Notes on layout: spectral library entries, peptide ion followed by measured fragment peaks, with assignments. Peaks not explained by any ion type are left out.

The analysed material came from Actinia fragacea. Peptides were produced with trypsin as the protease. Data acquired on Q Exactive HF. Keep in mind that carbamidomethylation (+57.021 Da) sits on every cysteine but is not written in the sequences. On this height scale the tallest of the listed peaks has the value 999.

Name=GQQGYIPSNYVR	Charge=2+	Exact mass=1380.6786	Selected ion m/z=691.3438
    101.071, 125 imm Q
    136.075, 178 imm Y
    158.092, 27 a2
    168.076, 19 b2-H2O
    169.060, 103 b2-NH3
    175.119, 113 y1
    186.087, 202 b2
    274.186, 18 y2
    297.118, 64 b3-NH3
    314.145, 50 b3
    334.175, 17 int. GYI
    349.149, 94 int. QGY
    354.139, 25 b4-NH3
    368.192, 22 y6^2
    371.166, 29 b4
    462.198, 22 int. PSNY
    506.231, 20 a5
    517.203, 27 b5-NH3
    534.228, 24 b5
    551.290, 15 y4
    561.264, 22 int. PSNYV
    589.800, 77 y10-H2O^2
    638.321, 28 y5
    717.365, 24 y6-H2O
    718.349, 44 y6-NH3
    735.375, 999 y6
    848.460, 280 y7
    1011.524, 114 y8
    1068.545, 337 y9
    1178.582, 16 y10-H2O
    1179.575, 42 y10-NH3
    1196.603, 144 y10
Estimated confidence: confident

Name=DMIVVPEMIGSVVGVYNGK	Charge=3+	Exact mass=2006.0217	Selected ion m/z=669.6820
    102.055, 22 imm E
    104.053, 125 imm M
    129.102, 62 y1-H2O
    136.075, 115 imm Y
    147.112, 35 y1
    157.097, 27 int. VG
    171.149, 79 int. VV-CO
    185.164, 67 int. IV-CO
    186.123, 24 y2-H2O
    187.107, 34 y2-NH3
    197.128, 31 int. VP
    199.107, 119 int. PE-CO
    199.144, 41 int. VV
    204.134, 127 y2
    213.159, 144 int. IV
    219.079, 626 a2
    226.118, 51 int. GSV-H2O
    227.102, 436 int. PE
    229.063, 24 b2-H2O
    244.128, 68 int. GSV
    247.074, 999 b2
    256.165, 41 int. VVG
    261.089, 25 int. EM
    278.113, 46 int. YN
    301.150, 110 y3-NH3
    312.227, 34 int. IVV
    318.176, 273 y3
    320.159, 30 int. GVY
    326.170, 49 int. VPE
    332.163, 51 a3
    342.147, 24 b3-H2O
    343.196, 40 int. GSVV
    358.142, 452 int. PEM
    360.157, 754 b3
    368.702, 33 y7^2
    431.230, 34 a4
    434.203, 27 int. GVYN
    457.210, 61 int. VPEM
    459.225, 480 b4
    463.228, 28 y4-H2O
    464.212, 123 y4-NH3
    471.225, 170 int. PEMI
    481.239, 380 y4
    528.247, 78 int. PEMIG
    530.298, 24 a5
    558.293, 217 b5
    580.306, 152 y5
    615.277, 62 int. PEMIGS
    620.301, 55 y6-NH3
    637.328, 862 y6
    716.364, 50 y14-H2O^2
    719.369, 56 y7-NH3
    725.370, 116 y14^2
    736.395, 667 y7
    774.905, 27 y15^2
    784.384, 25 b7
    835.463, 94 y8
    915.429, 51 b8
    922.495, 118 y9
    961.503, 52 y10-H2O
    979.516, 437 y10
    1074.594, 26 y11-H2O
    1092.600, 116 y11
    1223.638, 91 y12
    1352.681, 36 y13
    1449.735, 42 y14
Estimated confidence: confident